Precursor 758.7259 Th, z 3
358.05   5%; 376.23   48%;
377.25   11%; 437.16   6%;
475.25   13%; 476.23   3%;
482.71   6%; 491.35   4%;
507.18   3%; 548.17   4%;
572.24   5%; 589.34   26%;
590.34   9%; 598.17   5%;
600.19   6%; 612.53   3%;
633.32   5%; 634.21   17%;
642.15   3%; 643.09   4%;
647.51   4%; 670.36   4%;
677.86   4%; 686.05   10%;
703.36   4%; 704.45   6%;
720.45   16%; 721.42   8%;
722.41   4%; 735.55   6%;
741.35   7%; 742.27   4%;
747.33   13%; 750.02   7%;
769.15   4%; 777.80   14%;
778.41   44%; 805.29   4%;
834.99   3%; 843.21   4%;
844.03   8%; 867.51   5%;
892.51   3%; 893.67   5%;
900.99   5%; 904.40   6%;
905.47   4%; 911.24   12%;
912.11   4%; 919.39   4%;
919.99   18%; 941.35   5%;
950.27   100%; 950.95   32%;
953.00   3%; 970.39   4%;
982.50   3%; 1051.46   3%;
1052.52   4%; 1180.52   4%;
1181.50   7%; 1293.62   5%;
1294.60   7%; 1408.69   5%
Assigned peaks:
| m/z | ion |
|---|---|
| 376.23 | y1 +K(+229.16) |
| 475.25 | y2 +V |
| 589.34 | y3 +N |
| 720.45 | y4 +M |
| 867.51 | y5 +F |
| 491.35 | y6++ +N |
| 686.05 | y9++ +FEL |
| 735.55 | y10++ +V |
| 919.39 | y14++ |
| 437.16 | b4 |
| 633.32 | b6 +PV |
| 805.29 | b8 +GD |
| 904.40 | b9 +V |
| 1051.46 | b10 +F |
| 1180.52 | b11 +E |
| 1293.62 | b12 +L |
| 704.45 | b13++ +N |
| 777.80 | b14++ +F |
| 950.27 | b17++ +MNV |
| 703.36 | y4-NH3 |
| 377.25 | y1 13C |
| 476.23 | y2 13C |
| 590.34 | y3 13C |
| 721.42 | y4 13C |
| 905.47 | b9 13C |
Peptide call: TSFTPVGDVFELNFMNVK(+229.16)
Chance of being right: 0.99
Modified residues: a TMT 6/10/11-plex tag on K18
Chemical formula: C102[13C]4H161N22[15N]O30S
Theoretical neutral mass: 2273.1605 Da
Precursor error: -2.0 ppm
Share of listed intensity explained: 53%
Bonds covered: 12 of 17
Species: Homo sapiens
Measured neutral mass: 2273.156 Da
Residues the ladder does not order: T1-T4, P5-V6, G7-D8

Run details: The analysed material came from Homo sapiens. Experimental condition: strain: SH-SY5Y; material: cell lysate; extract: streptavidin enrichment of probe-labelled proteins. Digestion enzyme: trypsin. Tandem mass spectra were obtained on Orbitrap Fusion Lumos by means of CID fragmentation. Fragment m/z values are accurate only to about 0.5.